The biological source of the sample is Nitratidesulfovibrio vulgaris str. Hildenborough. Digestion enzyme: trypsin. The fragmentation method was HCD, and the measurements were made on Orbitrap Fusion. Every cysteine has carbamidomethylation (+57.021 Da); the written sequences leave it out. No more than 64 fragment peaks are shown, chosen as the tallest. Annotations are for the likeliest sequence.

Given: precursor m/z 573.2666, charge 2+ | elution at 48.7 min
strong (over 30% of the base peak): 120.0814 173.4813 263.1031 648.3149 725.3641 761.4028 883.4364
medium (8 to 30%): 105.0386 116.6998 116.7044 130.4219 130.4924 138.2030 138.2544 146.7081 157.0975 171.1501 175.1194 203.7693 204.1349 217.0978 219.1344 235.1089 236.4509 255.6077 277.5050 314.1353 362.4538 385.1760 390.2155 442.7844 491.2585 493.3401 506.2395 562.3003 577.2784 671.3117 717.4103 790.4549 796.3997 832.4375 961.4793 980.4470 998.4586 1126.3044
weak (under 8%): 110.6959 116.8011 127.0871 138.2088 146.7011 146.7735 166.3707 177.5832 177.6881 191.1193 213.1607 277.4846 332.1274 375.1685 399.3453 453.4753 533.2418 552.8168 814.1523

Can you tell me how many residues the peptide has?
Peptide length = 10 residues.

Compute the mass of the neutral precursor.
Using (m/z − 1.00728) × 2, the mass is 1144.519 Da.

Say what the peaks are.
204.1349,y2 +GK
390.2155,y3 +W
491.2585,y4 +T
562.3003,y5 +A
725.3641,y6 +Y
796.3997,y7 +A
883.4364,y8 +S
998.4586,y9 +D
263.1031,b2 +FD
980.4470,y9-18
332.1274,b3-18
235.1089,a2
120.0814,F immonium

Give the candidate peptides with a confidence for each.
FDSAYATWGK
P(correct): 99%
Not ruled out: nothing close

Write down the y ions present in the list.
y2, y3, y4, y5, y6, y7, y8 and y9.